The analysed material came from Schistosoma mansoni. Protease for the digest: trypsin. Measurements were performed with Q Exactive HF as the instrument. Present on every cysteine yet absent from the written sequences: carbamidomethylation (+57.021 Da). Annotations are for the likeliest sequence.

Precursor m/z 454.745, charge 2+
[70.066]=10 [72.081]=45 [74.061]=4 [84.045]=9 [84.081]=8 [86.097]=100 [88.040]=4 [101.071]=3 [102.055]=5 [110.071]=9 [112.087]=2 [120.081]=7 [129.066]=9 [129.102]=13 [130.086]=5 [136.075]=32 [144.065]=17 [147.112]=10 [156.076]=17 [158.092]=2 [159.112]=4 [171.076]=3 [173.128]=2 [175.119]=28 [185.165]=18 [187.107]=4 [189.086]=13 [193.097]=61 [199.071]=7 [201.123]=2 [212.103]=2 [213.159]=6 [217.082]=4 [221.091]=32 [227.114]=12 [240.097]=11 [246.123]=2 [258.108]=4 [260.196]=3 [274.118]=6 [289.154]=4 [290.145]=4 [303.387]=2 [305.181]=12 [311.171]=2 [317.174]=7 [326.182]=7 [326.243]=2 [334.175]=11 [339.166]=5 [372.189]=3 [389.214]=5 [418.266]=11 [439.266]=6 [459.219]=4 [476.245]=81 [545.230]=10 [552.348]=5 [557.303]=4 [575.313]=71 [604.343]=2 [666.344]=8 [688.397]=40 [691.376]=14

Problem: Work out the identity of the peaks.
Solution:
V immonium 72.08
L/I immonium 86.10
D immonium 88.04
R-NH3 immonium 112.09
Y immonium 136.08
y1-NH3 158.09
int. VS-CO 159.11
y1 175.12
int. LV-CO 185.17
int. VS 187.11
a2 193.10
int. LV 213.16
b2 221.09
y2 290.15
b3 334.18
y3-NH3 372.19
y3 389.21
y4-NH3 459.22
y4 476.25
y5-H2O 557.30
y5 575.31
y6 688.40

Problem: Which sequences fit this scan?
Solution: GYLVSVDR
Est. probability: 0.99
Alternatives: none found

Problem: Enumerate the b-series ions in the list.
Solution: b2 and b3.

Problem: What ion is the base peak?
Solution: Assignment for m/z 86.097: L/I immonium, i.e. the immonium ion of leucine or isoleucine.

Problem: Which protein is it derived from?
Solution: Sm protein F (G4VBP6), residues 32 to 39.

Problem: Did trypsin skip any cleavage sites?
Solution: No.